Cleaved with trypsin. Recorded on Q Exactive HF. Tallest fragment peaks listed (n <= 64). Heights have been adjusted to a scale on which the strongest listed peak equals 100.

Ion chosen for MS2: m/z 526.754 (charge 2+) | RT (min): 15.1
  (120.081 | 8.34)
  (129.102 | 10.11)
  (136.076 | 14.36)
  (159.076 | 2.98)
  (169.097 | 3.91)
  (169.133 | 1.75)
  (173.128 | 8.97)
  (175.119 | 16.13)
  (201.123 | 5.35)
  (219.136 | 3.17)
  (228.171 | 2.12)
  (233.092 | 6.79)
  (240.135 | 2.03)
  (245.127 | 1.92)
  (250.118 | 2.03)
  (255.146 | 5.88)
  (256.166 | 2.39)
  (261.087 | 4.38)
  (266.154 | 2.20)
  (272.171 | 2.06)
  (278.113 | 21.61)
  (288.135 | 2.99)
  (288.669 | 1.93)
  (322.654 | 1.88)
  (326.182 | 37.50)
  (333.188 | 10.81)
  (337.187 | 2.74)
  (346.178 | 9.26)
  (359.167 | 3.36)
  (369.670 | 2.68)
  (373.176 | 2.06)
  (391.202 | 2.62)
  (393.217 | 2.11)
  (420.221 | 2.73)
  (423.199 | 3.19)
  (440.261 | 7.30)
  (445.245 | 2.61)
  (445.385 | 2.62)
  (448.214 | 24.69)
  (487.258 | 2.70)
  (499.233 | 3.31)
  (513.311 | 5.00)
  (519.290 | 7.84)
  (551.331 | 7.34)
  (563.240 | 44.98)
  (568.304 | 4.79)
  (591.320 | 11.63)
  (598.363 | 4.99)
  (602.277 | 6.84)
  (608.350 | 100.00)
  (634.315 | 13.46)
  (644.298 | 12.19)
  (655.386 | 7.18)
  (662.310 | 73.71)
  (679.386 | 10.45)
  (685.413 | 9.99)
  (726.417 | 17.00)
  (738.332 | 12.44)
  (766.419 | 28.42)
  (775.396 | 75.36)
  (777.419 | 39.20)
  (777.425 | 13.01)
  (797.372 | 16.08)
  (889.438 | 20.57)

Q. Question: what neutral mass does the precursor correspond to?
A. 1051.493 Da. Working: subtract the proton mass 1.00728 from the m/z, then multiply by 2.

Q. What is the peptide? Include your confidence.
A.
#1 YNIVDDASR	99%

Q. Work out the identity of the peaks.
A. 136.076 [Imm-Y] | 159.076 [internal AS] | 175.119 [y(1)] | 245.127 [y(2)-NH3] | 250.118 [a(2)] | 261.087 [b(2)-NH3] | 278.113 [b(2)] | 322.654 [y(6)-H2O 2+] | 333.188 [y(3)] | 391.202 [b(3)] | 448.214 [y(4)] | 563.240 [y(5)] | 644.298 [y(6)-H2O] | 662.310 [y(6)] | 775.396 [y(7)] | 889.438 [y(8)]

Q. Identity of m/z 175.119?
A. m/z 175.119: y(1), the last residue (R), charge 1+.

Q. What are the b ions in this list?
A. b2 and b3.

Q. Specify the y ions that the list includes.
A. y1, y3, y4, y5, y6, y7 and y8.